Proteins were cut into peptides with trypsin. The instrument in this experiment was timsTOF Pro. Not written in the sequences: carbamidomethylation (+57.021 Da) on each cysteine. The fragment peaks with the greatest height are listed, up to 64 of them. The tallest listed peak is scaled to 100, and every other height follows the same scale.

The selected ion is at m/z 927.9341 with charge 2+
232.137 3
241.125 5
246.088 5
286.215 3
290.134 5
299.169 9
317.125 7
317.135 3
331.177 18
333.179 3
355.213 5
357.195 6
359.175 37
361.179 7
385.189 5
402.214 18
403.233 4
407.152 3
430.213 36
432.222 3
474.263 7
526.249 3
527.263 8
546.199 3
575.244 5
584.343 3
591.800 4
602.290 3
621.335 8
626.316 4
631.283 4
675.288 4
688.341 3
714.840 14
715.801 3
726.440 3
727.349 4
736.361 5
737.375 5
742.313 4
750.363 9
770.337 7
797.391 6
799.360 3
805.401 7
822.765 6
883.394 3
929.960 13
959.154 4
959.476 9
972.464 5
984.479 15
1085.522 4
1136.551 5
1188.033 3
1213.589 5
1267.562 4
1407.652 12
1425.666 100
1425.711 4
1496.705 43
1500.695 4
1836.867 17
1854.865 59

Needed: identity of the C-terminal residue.
Arginine, R.

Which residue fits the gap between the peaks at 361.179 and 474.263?
Gap 113.084: leucine or isoleucine (L/I), residue mass 113.084.

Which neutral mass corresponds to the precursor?
1853.854 Da = 2 × (m/z − 1.00728).

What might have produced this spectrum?
GGMIAPDQTTFDFLEGR, 99%

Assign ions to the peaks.
232.137 [y2+] | 246.088 [b3+] | 331.177 [a4+] | 359.175 [b4+] | 361.179 [y3+] | 402.214 [a5+] | 430.213 [b5+] | 474.263 [y4+] | 527.263 [b6+] | 621.335 [y5+] | 736.361 [y6+] | 770.337 [b8+] | 805.401 [y14++] | 972.464 [b10+] | 984.479 [y8+] | 1085.522 [y9+] | 1213.589 [y10+] | 1407.652 [y12-H2O+] | 1425.666 [y12+] | 1496.705 [y13+] | 1854.865 [precursor+]

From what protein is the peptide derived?
3-isopropylmalate dehydratase large subunit (leuC, A5FKC6), residues 230 to 246.

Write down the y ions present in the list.
y2, y3, y4, y5, y6, y8, y9, y10, y12, y13 and y14.